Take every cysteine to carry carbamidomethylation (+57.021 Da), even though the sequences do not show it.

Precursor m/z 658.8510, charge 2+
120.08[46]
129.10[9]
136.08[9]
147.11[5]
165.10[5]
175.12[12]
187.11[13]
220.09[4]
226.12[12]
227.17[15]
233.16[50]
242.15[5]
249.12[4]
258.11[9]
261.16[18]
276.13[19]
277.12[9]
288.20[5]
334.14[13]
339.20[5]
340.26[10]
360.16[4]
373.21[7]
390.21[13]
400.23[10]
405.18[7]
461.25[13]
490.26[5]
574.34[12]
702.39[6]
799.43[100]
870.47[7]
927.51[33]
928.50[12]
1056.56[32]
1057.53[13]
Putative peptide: LFEGAPQLAGGTR [secure, 99%]
Modified residues: none
Molecular formula: C58H93N17O18
Peak annotations: 799.43 y8 | 233.16 a2 | 120.08 immonium F | 927.51 b9 | 1056.56 y11 | 261.16 b2 | 334.14 int. FEG | 461.25 y5 | 390.21 b3 | 574.34 y6 | 226.12 int. PQ | 175.12 y1 | 400.23 y8²⁺ | 258.11 int. EGA | 870.47 y9 | 405.18 int. FEGA | 702.39 y7 | 242.15 int. QL | 339.20 int. PQL

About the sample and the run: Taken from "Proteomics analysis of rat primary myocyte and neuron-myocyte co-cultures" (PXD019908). Material from Rattus norvegicus was analysed. Sample conditions: material: neonatal cardiomyocyte and sympathetic neuron co-culture cells; treatment: co-culture with sympathetic stellate neurons. Digestion protease: trypsin. The instrument was Q Exactive.